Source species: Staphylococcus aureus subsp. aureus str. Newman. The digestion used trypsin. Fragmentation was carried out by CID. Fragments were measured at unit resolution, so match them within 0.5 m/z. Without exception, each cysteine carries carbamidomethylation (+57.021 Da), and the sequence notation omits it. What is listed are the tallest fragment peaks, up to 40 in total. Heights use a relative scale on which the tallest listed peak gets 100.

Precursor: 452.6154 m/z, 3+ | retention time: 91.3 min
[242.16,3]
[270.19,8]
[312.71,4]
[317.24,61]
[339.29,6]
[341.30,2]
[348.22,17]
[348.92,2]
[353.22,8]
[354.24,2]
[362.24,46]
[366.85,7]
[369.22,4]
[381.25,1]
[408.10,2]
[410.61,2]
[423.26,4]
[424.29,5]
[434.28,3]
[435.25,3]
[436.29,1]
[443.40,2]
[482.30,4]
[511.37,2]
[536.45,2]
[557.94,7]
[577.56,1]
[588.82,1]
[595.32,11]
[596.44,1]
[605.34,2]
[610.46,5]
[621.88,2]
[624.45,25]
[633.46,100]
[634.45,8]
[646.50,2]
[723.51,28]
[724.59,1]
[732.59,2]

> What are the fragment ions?
423.26 -> y3, 536.45 -> y4, 633.46 -> y5, 317.24 -> y5^2, 366.85 -> y6^2, 557.94 -> y10^2, 339.29 -> b3, 624.45 -> b6, 312.71 -> b6^2, 723.51 -> b7, 362.24 -> b7^2, 634.45 -> y5 isotope, 724.59 -> b7 isotope

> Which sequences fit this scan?
IKPGDIVPIYLK
Probability: 0.99

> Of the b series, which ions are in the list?
b3, b6 and b7.